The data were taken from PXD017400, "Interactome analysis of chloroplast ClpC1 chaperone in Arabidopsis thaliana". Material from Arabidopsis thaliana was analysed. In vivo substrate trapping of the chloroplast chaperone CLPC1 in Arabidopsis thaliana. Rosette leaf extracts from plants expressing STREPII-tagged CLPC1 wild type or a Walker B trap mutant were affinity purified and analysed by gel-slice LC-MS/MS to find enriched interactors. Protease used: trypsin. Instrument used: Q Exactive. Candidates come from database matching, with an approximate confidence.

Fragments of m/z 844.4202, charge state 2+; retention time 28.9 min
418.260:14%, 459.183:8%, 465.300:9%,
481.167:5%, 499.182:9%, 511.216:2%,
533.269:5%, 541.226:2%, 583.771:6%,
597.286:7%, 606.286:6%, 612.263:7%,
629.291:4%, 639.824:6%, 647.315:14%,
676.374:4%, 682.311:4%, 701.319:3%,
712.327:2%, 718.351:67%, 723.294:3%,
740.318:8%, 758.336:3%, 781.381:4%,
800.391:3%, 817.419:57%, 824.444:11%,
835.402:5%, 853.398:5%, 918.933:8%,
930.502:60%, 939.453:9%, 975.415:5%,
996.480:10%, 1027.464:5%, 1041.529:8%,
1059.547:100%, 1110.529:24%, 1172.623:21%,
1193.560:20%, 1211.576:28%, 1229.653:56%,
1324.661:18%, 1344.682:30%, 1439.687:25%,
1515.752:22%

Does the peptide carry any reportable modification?
Negative.

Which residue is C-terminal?
Arginine, written R.

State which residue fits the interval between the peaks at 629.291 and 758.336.
A residue mass of 129.043, that of glutamate (E), matches the observed gap of 129.045.

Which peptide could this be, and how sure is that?
TAGNDGLELVANDSGVR
Confidence: 99%

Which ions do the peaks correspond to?
1059.55	y10
718.35	y7
930.50	y9
817.42	y8
1229.65	y12
1344.68	y13
1515.75	y15
1172.62	y11
647.32	y6
499.18	b6-NH3
459.18	b5
1041.53	b11
740.32	b8-H2O
612.26	b7-NH3
533.27	y5
629.29	b7
800.39	y8-NH3
701.32	y7-NH3
758.34	b8